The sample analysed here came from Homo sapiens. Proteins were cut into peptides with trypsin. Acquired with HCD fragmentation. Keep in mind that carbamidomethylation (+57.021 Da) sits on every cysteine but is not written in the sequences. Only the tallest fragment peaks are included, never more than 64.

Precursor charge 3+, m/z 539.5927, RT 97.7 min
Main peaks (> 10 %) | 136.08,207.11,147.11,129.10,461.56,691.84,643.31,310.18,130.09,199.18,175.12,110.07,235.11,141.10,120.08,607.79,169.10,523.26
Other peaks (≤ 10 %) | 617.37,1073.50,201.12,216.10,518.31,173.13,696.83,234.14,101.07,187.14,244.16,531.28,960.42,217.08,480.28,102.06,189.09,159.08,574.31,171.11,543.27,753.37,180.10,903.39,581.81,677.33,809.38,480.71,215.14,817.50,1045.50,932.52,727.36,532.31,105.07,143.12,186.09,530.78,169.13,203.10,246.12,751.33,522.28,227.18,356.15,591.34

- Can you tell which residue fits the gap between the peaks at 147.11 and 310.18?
  The difference is 163.07, which corresponds to tyrosine (Y), residue mass 163.06.

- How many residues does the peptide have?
  Residues: 14.

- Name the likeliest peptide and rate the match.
  YAPAEGNRYDGIYK (prob. 99%)

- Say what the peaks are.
  136.08 -> imm(Y); 207.11 -> a(2); 147.11 -> y(1); 129.10 -> y(1)-H2O; 461.56 -> y(12)+++; 691.84 -> y(12)++; 643.31 -> y(11)++; 310.18 -> y(2); 130.09 -> y(1)-NH3; 235.11 -> b(2); 141.10 -> AP-CO internal; 607.79 -> y(10)++; 169.10 -> AP internal; 480.28 -> y(4); 102.06 -> imm(E); 171.11 -> GI internal; 543.27 -> y(9)++; 727.36 -> y(13)++; 143.12 -> GI-CO internal